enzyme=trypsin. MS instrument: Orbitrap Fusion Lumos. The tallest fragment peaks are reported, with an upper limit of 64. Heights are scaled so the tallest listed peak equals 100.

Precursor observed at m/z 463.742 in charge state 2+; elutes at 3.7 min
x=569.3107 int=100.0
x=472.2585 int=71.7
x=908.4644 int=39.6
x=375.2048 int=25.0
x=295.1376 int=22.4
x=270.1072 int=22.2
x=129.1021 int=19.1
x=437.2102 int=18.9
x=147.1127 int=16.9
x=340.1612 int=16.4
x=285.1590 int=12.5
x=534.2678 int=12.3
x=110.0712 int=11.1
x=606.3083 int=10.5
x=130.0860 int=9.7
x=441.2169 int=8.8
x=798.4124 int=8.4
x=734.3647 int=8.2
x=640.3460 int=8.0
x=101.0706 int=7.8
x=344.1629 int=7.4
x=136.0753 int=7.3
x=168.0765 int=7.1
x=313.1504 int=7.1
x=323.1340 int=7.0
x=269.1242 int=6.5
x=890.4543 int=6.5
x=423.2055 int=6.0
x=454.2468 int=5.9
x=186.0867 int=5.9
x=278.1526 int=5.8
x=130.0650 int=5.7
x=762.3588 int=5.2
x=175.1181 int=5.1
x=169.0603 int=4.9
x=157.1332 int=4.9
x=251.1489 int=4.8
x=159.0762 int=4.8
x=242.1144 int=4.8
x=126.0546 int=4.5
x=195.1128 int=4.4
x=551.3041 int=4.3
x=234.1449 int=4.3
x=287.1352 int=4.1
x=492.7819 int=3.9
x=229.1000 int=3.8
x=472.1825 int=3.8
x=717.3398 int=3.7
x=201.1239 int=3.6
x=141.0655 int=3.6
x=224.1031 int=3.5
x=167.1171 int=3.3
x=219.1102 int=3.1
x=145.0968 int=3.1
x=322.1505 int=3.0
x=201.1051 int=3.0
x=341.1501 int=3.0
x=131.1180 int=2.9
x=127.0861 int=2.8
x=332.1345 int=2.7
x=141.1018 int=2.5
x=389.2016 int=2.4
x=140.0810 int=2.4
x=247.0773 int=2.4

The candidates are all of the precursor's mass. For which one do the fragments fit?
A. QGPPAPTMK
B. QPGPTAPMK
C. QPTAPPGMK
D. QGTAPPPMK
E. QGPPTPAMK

Option D: QGTAPPPMK.

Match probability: 99%
Marked peaks:
| m/z | ion |
|---|---|
| 569.31 | y5+ |
| 472.26 | y4+ |
| 375.20 | y3+ |
| 270.11 | b3-NH3+ |
| 129.10 | y1-H2O+ |
| 437.21 | b5-H2O+ |
| 147.11 | y1+ |
| 340.16 | b4-H2O+ |
| 285.16 | y5++ |
| 534.27 | b6-H2O+ |
| 130.09 | y1-NH3+ |
| 798.41 | y8+ |
| 640.35 | y6+ |
| 101.07 | a1+ |
| 168.08 | b2-H2O+ |
| 269.12 | b3-H2O+ |
| 423.21 | internal PPPM |
| 454.25 | y4-H2O+ |
| 186.09 | b2+ |
| 278.15 | y2+ |
| 762.36 | b8-H2O+ |
| 169.06 | b2-NH3+ |
| 159.08 | internal GT |
| 195.11 | internal PP |
| 287.14 | b3+ |
| 229.10 | internal PM |
| 141.07 | internal GT-H2O |
| 167.12 | internal PP-CO |
| 201.11 | internal PM-CO |